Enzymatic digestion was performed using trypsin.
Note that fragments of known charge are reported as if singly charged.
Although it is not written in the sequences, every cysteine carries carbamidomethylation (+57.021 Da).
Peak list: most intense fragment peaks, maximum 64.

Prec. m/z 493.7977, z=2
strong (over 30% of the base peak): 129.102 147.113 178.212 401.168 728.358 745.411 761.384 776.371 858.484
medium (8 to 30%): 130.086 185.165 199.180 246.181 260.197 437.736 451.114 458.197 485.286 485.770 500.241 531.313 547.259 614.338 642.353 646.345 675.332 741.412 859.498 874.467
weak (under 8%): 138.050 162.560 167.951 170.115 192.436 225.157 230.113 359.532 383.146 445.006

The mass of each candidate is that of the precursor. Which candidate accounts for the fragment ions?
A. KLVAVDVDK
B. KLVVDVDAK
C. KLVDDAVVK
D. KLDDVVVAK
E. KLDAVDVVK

Candidate C. Matching b and y ions: 4 for A, 4 for B, 8 for C, 3 for D and 6 for E.

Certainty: very high
Labelled peaks:
y1-H2O 129.102
y1-NH3 130.086
y1 147.113
b2-NH3 225.157
y2 246.181
internal-VDDA 401.168
precursor-NH3 2+ 485.286
y5 531.313
b6 642.353
y6 646.345
b7 741.412
y7 745.411
y8 858.484